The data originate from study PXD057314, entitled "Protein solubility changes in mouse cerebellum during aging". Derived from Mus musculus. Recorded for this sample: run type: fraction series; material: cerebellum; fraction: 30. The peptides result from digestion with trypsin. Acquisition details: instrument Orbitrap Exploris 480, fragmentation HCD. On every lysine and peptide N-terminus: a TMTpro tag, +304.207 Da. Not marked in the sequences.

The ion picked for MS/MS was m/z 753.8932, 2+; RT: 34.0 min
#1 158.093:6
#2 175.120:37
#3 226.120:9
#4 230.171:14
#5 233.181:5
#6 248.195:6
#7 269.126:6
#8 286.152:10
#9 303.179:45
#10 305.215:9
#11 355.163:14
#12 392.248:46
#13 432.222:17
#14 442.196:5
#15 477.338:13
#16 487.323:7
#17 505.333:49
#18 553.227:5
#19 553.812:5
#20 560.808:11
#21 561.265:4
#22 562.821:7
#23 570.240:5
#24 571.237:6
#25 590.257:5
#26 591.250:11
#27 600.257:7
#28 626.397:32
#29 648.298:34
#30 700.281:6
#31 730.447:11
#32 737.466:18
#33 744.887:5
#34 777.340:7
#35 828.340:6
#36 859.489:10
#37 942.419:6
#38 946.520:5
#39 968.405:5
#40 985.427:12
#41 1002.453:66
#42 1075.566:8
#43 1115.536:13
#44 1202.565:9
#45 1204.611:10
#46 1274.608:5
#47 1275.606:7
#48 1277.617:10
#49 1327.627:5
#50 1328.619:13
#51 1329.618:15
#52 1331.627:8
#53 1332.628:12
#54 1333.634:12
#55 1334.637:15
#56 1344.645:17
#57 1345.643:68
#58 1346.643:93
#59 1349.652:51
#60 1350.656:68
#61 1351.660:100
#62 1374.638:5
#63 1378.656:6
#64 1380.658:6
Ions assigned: 175.120 -> y1 +R; 303.179 -> y2 +Q; 432.222 -> y3 +E; 561.265 -> y4 +E; 648.298 -> y5 +S; 777.340 -> y6 +E; 1002.453 -> y8 +PQ; 1115.536 -> y9 +L; 392.248 -> b1 +S; 505.333 -> b2 +L; 730.447 -> b4 +PQ; 859.489 -> b5 +E; 946.520 -> b6 +S; 1075.566 -> b7 +E; 1204.611 -> b8 +E; 158.093 -> y1-NH3; 286.152 -> y2-NH3; 985.427 -> y8-NH3; 487.323 -> b2-H2O; 477.338 -> a2; 744.887 -> p-H2O 2+; 355.163 -> int PQE; 442.196 -> int PQES; 571.237 -> int PQESE; 700.281 -> int PQESEE; 305.215 -> tag ion
Candidate sequences: {"SLPQESEEQR": "almost certain"}
Molecular formula: C56[13C]7H104N16[15N]2O24 | Calculated monoisotopic mass: 1505.7646 Da | Precursor mass error: +4.8 ppm | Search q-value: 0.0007 | Protein: DDRGK domain-containing protein 1 (Ddrgk1, Q80WW9) | Position in protein: 51-60 | Observed mass: 1505.772 Da